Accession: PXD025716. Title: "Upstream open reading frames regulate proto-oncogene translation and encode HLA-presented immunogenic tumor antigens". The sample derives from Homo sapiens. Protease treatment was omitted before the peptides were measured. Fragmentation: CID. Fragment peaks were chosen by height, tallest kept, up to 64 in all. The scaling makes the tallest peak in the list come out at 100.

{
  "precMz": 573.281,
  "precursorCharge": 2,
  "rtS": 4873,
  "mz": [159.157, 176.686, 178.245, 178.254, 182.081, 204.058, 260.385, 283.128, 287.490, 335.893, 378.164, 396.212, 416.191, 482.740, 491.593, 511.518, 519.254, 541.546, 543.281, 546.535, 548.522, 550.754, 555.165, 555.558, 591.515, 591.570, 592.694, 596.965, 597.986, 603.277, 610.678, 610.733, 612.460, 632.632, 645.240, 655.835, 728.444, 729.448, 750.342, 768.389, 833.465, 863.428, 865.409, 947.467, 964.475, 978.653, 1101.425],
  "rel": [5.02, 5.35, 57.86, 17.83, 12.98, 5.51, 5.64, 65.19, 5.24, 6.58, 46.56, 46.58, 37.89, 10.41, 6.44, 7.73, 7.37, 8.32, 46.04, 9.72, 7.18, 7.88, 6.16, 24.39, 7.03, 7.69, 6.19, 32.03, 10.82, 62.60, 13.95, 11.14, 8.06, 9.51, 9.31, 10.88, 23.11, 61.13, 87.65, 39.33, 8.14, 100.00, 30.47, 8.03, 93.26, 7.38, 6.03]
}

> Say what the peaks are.
182.081: y1 +Y, 283.128: y2 +T, 396.212: y3 +L, 543.281: y4 +F, 768.389: y6 +PQ, 378.164: b3 +YVD, 603.277: b5 +PQ, 750.342: b6 +F, 863.428: b7 +L, 964.475: b8 +T, 865.409: y7-H2O

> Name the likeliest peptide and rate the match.
YVDPQFLTY - 99%

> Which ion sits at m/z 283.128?
Peak m/z 283.128 -> y2: the last 2 residues (TY), charge 1+.